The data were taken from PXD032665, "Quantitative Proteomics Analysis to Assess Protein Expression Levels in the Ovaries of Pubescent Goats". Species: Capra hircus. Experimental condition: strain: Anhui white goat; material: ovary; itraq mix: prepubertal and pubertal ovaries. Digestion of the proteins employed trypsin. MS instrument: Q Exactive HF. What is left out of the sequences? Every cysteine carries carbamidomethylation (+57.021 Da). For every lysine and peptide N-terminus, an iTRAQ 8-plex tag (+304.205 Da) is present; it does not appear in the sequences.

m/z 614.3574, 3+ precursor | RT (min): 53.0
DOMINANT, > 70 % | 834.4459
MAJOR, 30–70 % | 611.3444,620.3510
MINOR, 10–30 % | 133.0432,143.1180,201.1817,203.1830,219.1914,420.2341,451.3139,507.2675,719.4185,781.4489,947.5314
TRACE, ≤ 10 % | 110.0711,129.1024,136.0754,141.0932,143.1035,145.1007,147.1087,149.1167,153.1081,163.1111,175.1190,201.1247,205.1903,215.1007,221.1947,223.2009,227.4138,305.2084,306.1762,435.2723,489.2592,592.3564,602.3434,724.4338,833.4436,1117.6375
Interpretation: DSLVDIIGICK - 99%
Mods: only the fixed ones
Elemental formula: C67[13C]14H141N19[15N]2O24S
Theoretical neutral mass: 1840.0589 Da
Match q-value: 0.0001
From protein: Replication protein A subunit (RPA1, A0A452G6Q8)
Position in protein: 315-325
Taxon: Capra hircus
Measured neutral mass: 1840.050 Da
Assignments: b5 834.4459 | y2 611.3444 | b3 620.3510 | y1 451.3139 | b1 420.2341 | b2 507.2675 | y4 781.4489 | b6 947.5314 | b4 719.4185 | immonium C(cam) 133.0432 | y2(2+) 306.1762 | a3 592.3564 | intact tag 305.2084 | b2-H2O 489.2592 | b3-H2O 602.3434 | VD internal 215.1007 | y3 724.4338 | b8 1117.6375